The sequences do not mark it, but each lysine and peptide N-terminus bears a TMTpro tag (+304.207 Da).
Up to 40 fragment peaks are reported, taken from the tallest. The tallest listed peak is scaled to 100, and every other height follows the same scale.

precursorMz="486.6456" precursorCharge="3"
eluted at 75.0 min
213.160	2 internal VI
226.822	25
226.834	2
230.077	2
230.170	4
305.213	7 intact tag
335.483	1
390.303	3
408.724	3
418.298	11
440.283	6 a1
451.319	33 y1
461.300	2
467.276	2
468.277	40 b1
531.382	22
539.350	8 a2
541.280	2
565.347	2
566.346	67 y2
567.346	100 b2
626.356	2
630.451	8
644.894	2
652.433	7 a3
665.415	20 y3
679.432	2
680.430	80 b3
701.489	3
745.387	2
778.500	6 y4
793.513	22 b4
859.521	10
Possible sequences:
1) YVILVDK - almost certain
Chemical formula: C57[13C]14H118N10[15N]4O17; Theoretical neutral mass: 1456.9150 Da; Intensity explained: 78%; Bond coverage: 6 of 6; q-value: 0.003; Organism: Bdellovibrio bacteriovorus; Observed mass: 1456.915 Da

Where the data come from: The specimen is from Bdellovibrio bacteriovorus HD100. Digestion was done with trypsin. The experiment used Orbitrap Fusion Lumos as its mass spectrometer.